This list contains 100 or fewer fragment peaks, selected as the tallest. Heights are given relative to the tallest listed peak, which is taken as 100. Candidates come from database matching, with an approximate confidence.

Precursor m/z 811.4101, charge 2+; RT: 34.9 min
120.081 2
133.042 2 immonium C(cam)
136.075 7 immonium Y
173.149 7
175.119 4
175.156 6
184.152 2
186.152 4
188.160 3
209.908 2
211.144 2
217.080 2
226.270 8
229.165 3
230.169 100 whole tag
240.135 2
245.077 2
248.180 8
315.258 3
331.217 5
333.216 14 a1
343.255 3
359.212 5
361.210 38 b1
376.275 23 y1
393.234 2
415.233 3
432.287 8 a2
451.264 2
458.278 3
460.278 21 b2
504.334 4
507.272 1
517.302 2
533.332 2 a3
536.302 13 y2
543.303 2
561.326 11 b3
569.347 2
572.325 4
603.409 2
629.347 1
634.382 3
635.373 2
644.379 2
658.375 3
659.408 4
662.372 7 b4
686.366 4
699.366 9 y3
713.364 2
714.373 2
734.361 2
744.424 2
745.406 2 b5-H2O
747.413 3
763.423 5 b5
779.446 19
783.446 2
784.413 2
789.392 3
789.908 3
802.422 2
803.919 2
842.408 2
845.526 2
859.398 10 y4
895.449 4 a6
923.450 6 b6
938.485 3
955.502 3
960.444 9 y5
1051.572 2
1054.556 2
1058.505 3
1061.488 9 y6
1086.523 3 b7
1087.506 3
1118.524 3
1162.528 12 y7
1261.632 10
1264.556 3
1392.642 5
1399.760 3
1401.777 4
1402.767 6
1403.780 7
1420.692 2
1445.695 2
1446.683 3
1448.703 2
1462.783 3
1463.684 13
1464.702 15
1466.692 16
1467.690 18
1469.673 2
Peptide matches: {"(tmt)-MVTTTC(cam)YC(cam)K(tmt)": "99%"}
Precursor mass error: -1.4 ppm; Bond coverage: 8 of 8; Protein: NF-X1-type zinc finger protein NFXL1 (NFXL1, Q6ZNB6); Residues: 284-292; Neutral mass: 1620.806 Da; Residues whose order the peaks leave open: none

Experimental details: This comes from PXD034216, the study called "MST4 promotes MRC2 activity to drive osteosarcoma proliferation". The sample derives from Homo sapiens. Recorded for this sample: strain: SaOS-2; material: osteosarcoma cells; tmt mix: MST4 overexpression and empty vector control, three replicates each. The sample was digested using trypsin. How were the spectra acquired? On Orbitrap Fusion, using HCD.